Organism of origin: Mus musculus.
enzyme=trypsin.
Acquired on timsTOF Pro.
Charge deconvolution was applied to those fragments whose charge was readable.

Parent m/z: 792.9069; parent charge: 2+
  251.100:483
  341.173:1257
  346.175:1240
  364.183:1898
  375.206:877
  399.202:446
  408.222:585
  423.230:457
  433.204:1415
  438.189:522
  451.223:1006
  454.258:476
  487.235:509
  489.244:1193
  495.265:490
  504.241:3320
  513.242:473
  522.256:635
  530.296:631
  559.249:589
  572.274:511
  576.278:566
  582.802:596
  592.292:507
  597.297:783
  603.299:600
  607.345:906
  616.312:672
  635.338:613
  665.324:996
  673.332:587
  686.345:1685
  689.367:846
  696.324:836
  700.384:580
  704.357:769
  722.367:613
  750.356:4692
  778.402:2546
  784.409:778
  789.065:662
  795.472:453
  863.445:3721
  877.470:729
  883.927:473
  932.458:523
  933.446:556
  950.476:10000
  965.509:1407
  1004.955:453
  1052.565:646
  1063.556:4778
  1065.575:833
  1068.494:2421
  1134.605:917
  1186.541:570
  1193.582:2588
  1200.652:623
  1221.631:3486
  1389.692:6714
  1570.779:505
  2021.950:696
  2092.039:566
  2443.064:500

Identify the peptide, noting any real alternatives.
SLYSAISLFNNPMK
Estimated confidence: 99%

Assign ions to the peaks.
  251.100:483 [?]
  341.173:1257 [?]
  346.175:1240 [b3-H2O]
  364.183:1898 [b3]
  375.206:877 [y3]
  399.202:446 [?]
  408.222:585 [?]
  423.230:457 [?]
  433.204:1415 [b4-H2O]
  438.189:522 [?]
  451.223:1006 [b4]
  454.258:476 [?]
  487.235:509 [?]
  489.244:1193 [y4]
  495.265:490 [?]
  504.241:3320 [b5-H2O]
  513.242:473 [?]
  522.256:635 [b5]
  530.296:631 [?]
  559.249:589 [?]
  572.274:511 [?]
  576.278:566 [?]
  582.802:596 [?]
  592.292:507 [?]
  597.297:783 [?]
  603.299:600 [y5]
  607.345:906 [a6]
  616.312:672 [?]
  635.338:613 [b6]
  665.324:996 [?]
  673.332:587 [?]
  686.345:1685 [?]
  689.367:846 [?]
  696.324:836 [?]
  700.384:580 [?]
  704.357:769 [b7-H2O]
  722.367:613 [b7]
  750.356:4692 [y6]
  778.402:2546 [?]
  784.409:778 [prec-NH3^2]
  789.065:662 [?]
  795.472:453 [?]
  863.445:3721 [y7]
  877.470:729 [?]
  883.927:473 [?]
  932.458:523 [y8-H2O]
  933.446:556 [y8-NH3]
  950.476:10000 [y8]
  965.509:1407 [?]
  1004.955:453 [?]
  1052.565:646 [?]
  1063.556:4778 [y9]
  1065.575:833 [?]
  1068.494:2421 [?]
  1134.605:917 [y10]
  1186.541:570 [?]
  1193.582:2588 [b11-NH3]
  1200.652:623 [?]
  1221.631:3486 [y11]
  1389.692:6714 [?]
  1570.779:505 [?]
  2021.950:696 [?]
  2092.039:566 [?]
  2443.064:500 [?]

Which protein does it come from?
Asporin (Aspn, Q99MQ4), residues 335 to 348.